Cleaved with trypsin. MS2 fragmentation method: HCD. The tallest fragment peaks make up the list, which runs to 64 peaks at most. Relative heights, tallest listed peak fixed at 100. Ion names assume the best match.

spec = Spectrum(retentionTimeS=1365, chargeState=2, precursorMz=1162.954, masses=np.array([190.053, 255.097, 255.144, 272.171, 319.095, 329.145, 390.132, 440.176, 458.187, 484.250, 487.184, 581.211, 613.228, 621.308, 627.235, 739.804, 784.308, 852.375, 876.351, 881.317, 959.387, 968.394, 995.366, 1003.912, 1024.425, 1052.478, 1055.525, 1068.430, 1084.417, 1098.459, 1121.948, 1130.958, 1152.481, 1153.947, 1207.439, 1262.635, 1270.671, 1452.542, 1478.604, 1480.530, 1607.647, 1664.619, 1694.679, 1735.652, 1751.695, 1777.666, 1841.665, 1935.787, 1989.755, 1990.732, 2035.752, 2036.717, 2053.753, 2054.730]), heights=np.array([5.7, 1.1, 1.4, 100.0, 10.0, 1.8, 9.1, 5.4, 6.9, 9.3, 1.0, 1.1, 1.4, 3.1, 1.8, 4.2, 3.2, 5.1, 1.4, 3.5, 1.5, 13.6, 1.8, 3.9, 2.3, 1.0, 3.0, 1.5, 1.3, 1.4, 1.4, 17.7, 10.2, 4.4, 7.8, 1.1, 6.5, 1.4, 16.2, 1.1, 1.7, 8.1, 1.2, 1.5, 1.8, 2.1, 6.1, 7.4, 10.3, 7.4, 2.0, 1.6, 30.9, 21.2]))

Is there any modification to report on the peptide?
Yes. To report: acetylation on the N-terminus, oxidation on M1 and carbamidomethylation on C17.

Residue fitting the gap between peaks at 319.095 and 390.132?
The separation is 71.037, consistent with alanine (A) at residue mass 71.037.

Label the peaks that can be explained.
190.05 [b1]; 255.10 [b2-CH4SO]; 255.14 [y2-NH3]; 272.17 [y2]; 319.10 [b2]; 329.15 [internal-PSGS]; 390.13 [b3]; 458.19 [internal-PSGSE]; 484.25 [y4]; 487.18 [b4]; 613.23 [b6-H2O]; 621.31 [y5]; 739.80 [y15(2+)]; 852.38 [y7]; 876.35 [y18(2+)]; 959.39 [y20-H2O(2+)]; 968.39 [y20(2+)]; 1003.91 [y21(2+)]; 1024.43 [y9]; 1068.43 [y22(2+)]; 1130.96 [parent-CH4SO(2+)]; 1152.48 [y11]; 1153.95 [parent-H2O(2+)]; 1478.60 [y15]; 1607.65 [y16]; 1694.68 [y17]; 1751.70 [y18]; 1777.67 [b19-CH4SO]; 1841.67 [b19]; 1935.79 [y20]; 1989.76 [b21-CH4SO]; 2053.75 [b21]

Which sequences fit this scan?
(+42.01)-M(+15.99)EAPSGSEPGGDGAGDC(+57.02)AHPDPR [99%]

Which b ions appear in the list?
b1, b2, b3, b4, b19 and b21.

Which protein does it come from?
Phosphatidylinositol 3,4,5-trisphosphate-dependent Rac exchanger 1 protein (PREX1, Q8TCU6), residues 1 to 23.

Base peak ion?
The identity of the m/z 272.171 peak is y2: the last 2 residues (PR), charge 1+.

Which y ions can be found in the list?
y2, y4, y5, y7, y9, y11, y15, y16, y17, y18, y20, y21 and y22.